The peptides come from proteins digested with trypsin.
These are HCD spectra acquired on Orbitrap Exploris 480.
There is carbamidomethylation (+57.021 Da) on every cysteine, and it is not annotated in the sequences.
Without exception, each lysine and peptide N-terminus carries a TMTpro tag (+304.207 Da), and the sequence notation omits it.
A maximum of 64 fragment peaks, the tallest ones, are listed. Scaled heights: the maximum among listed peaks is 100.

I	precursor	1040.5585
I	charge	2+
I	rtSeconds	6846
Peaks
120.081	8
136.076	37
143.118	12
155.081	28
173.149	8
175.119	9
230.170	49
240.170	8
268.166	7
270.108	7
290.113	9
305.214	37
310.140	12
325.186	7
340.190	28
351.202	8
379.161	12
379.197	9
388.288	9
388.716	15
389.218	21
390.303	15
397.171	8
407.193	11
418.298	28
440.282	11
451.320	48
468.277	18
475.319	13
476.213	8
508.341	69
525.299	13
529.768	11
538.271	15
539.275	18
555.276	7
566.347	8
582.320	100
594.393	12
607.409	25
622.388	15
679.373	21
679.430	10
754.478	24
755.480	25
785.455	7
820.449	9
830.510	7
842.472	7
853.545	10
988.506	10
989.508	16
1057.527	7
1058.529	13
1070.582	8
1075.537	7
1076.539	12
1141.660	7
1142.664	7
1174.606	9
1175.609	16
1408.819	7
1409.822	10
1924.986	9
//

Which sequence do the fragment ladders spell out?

For the precursor at m/z 1040.5585 in charge state 2+, the neutral mass is 2079.102 Da.

y ladder from the C-terminus, baseline water + proton = 19.018:
y1 451.320: +432.302 = K(+304.21)
y2 566.347: +115.027 = D
y3 679.430: +113.083 = L/I
Last y ion to whole peptide (MH+): 1400.68 = a gap of unknown composition

With a proton (1.007) as the starting point, the b ladder from the N-terminus reads:
b1 418.298: +417.291 = L/I with the terminal +304.21
b2 475.319: +57.021 = G
b3 622.388: +147.069 = F
b4 785.455: +163.067 = Y
b5 842.472: +57.017 = G
b7 1070.582: +228.110 = possibly D + L/I, or E + V, or M + P

The complement of y 679.430 lies 331.11 from b 1070.582: a gap of unknown composition

From these steps alone: LGFYG[gap 228.110][gap 331.11]LDK. I and L are not distinguished.

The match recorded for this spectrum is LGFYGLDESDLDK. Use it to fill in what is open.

The gap of 228.110 is LD, calculated 228.111.
The gap of 331.11 is ESD, calculated 331.102.
Whole peptide: calculated 2079.102 Da, measured 2079.102.

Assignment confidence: 0.99
Peak assignments:
ion	m/z
Imm-F	120.081
Imm-Y	136.076
intact tag	305.214
a1	390.303
b1	418.298
y1	451.320
b2	475.319
y2	566.347
a3	594.393
b3	622.388
y3	679.430
b4	785.455
b5	842.472
b7	1070.582
Likely interfering peptide: YGGPPPDSVYSGVQPGIGTEVFVGK/3 at m/z 1039.22, with y2 508.341, b2 525.299, b3 582.320, y3 607.409, b4 679.373, y4 754.478, y5 853.545, b7 988.506, b8 1075.537, b9 1174.606